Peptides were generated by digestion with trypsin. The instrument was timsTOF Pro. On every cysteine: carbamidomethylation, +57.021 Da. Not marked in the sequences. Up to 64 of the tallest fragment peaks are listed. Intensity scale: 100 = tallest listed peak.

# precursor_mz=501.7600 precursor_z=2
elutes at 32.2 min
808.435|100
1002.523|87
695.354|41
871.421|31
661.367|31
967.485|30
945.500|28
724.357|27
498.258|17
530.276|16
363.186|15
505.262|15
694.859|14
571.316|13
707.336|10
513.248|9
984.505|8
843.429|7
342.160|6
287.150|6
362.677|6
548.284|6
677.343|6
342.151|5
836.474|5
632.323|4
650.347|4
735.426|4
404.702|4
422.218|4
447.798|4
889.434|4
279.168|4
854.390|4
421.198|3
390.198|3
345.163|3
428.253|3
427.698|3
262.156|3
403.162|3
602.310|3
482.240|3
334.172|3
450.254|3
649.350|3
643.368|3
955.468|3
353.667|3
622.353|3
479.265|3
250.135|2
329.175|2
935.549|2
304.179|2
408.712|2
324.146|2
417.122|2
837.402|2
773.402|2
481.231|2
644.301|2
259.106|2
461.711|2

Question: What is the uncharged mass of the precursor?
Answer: 1001.505 Da, calculated as (m/z − 1.00728) × 2.

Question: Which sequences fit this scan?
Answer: GHFRPEFL 0.99

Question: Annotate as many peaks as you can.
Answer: 279.168 [y2]; 304.179 [int(FR)]; 324.146 [b3-H2O]; 342.160 [b3]; 362.677 [b6 2+]; 390.198 [y3-H2O]; 427.698 [b7-NH3 2+]; 481.231 [b4-NH3]; 498.258 [b4]; 505.262 [y4]; 530.276 [int(FRPE)]; 643.368 [y5-H2O]; 661.367 [y5]; 707.336 [b6-NH3]; 724.357 [b6]; 808.435 [y6]; 843.429 [a7]; 854.390 [b7-NH3]; 871.421 [b7]; 945.500 [y7]

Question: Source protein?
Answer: Chaperone protein ClpB (clpB, Q9A9T4), residues 745 to 752.

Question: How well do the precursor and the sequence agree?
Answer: The error is -2.8 ppm, given a calculated m/z of 501.7614.

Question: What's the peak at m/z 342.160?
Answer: m/z 342.160 is identified as b3, representing the first 3 residues (GHF), charge 1+.